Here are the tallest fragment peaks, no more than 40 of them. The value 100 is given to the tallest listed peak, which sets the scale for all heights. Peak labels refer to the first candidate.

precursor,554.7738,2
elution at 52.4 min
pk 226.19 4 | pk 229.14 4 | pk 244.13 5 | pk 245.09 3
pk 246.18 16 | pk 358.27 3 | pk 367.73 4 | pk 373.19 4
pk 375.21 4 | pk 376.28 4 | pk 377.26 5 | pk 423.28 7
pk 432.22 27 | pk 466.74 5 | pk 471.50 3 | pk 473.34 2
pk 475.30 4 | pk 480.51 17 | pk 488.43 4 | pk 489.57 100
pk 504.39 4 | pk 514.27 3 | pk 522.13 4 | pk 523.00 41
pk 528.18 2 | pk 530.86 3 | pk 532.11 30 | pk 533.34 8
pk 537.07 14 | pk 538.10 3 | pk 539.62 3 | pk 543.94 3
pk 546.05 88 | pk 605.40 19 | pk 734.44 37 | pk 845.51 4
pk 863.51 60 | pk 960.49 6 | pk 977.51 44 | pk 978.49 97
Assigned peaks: 246.18: y2 | 375.21: y3 | 504.39: y4 | 377.26: b1 | 605.40: b3 | 734.44: b4 | 863.51: b5 | 977.51: b6 | 229.14: y2-NH3 | 358.27: y3-NH3 | 473.34: b2-NH3 | 845.51: b5-H2O | 960.49: b6-NH3 | 546.05: precursor-H2O²⁺
Candidates, best first:
- [+229.1629]-M[+15.9949]LDEENI, high
Modifications: a TMT 6/10/11-plex tag on the N-terminus and oxidation on M1; Calculated monoisotopic mass: 1107.5321 Da; Precursor mass error: +0.9 ppm; Bond coverage: 5 of 6; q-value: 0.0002; From protein: Tumor necrosis factor alpha-induced protein 8 (TNFAIP8, O95379); Position in protein: 192-198; Organism: Homo sapiens; Order not shown by the fragments: L2-D3

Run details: This sample is of Homo sapiens origin. Sample details: run type: fraction series; strain: Jurkat; material: cells; health: T-cell acute lymphoblastic leukemia cell line; time: 4 hours; tmt channels: vehicle (DMSO) x3, ALV1 1 µM, ALV2 1 µM; fraction: 11. Proteins were cut into peptides with trypsin. The measurements used Orbitrap Fusion Lumos as the mass spectrometer and CID for fragmentation. Fragment tolerance: 0.5 m/z.